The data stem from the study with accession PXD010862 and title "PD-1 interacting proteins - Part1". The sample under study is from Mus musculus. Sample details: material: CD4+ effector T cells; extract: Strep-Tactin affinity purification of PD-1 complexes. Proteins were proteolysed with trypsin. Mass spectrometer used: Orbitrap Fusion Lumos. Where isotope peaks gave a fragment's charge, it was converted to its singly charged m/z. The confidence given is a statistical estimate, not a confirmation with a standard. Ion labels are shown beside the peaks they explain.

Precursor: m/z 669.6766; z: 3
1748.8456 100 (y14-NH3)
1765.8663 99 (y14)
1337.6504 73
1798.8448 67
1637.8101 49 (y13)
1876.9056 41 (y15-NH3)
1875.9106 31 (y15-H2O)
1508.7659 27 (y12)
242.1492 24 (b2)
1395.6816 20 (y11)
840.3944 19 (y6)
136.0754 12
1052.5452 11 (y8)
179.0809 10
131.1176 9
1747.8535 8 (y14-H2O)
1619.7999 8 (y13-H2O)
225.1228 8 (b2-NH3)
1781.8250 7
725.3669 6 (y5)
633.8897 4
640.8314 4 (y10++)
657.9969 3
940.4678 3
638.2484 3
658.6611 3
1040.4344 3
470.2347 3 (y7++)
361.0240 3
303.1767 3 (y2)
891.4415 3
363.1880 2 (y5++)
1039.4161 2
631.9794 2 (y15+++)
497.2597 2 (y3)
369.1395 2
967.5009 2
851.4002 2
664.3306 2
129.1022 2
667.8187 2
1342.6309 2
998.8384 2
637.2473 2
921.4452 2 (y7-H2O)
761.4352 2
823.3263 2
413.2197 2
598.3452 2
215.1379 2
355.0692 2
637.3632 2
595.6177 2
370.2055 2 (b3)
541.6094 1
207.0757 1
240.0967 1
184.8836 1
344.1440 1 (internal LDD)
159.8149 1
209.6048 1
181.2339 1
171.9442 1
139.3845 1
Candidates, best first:
* LQQELDDLLVDLDH(cam)QR (confidence 0.75)
* something else (confidence 0.25)